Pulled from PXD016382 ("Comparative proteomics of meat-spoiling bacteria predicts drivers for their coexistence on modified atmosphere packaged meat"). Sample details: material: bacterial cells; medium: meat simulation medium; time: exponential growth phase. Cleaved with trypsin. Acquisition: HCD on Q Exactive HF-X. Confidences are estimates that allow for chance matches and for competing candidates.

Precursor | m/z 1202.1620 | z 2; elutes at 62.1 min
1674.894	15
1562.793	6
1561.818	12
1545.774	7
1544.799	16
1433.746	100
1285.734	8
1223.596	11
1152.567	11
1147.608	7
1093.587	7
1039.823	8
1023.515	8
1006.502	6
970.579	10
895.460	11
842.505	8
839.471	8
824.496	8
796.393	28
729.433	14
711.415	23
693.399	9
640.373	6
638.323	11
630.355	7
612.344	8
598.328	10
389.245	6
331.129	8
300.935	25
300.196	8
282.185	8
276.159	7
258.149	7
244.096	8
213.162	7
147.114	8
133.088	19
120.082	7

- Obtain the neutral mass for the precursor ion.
  2402.309 Da, i.e. (m/z − 1.00728) × 2.

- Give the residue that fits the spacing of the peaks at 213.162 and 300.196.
  With a residue mass of 87.032, serine (S) matches the gap of 87.034.

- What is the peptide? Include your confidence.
  VLSLGSTALQPLAEQVGTSFQEK
Probability correct: 99%

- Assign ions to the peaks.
  1433.746 (y13) | 796.393 (y7) | 711.415 (b8-18) | 1674.894 (y15) | 1561.818 (y14) | 1223.596 (y11) | 895.460 (y8) | 1152.567 (y10) | 638.323 (y5) | 842.505 (b9) | 282.185 (b3-18) | 1023.515 (y9) | 824.496 (b9-18) | 147.114 (y1) | 300.196 (b3) | 258.149 (y2-18) | 276.159 (y2) | 120.082 (F immonium) | 213.162 (b2) | 1006.502 (y9-17) | 640.373 (b7-18)

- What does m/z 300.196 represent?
  The peak at m/z 300.196 belongs to b3, i.e. the first 3 residues (VLS), charge 1+.